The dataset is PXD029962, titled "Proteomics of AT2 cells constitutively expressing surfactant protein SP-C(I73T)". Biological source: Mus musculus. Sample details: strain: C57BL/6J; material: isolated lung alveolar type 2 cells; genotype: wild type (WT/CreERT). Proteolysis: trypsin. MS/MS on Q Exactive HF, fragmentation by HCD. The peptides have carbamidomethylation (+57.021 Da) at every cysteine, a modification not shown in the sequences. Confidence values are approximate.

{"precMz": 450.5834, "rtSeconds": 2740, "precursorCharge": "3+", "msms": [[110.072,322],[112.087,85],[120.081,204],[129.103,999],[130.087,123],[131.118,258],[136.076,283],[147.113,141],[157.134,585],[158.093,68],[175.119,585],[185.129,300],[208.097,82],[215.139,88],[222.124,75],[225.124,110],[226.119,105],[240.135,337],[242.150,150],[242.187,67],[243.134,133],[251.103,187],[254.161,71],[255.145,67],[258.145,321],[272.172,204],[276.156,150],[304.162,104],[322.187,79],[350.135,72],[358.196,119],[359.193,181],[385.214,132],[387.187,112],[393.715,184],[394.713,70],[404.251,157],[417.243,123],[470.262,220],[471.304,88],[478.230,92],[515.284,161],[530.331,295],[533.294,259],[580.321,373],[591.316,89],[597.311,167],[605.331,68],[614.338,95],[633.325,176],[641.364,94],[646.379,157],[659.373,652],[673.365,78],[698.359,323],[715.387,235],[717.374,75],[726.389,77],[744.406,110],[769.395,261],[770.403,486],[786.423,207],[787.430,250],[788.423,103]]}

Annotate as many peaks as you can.
y1-H2O (129.103), y1-NH3 (130.087), imm(Y) (136.076), y1 (147.113), y2-H2O (258.145), y2 (276.156), y3 (404.251), b4 (470.262), y4-H2O (515.284), y4 (533.294), a5 (605.331), b5 (633.325), y5 (646.379)

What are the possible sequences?
[Acetyl]-ALKDYAIEKEK
How sure: 98%

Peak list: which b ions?
b4 and b5.

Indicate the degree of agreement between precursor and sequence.
We calculate m/z 450.5819, so the error is +3.4 ppm.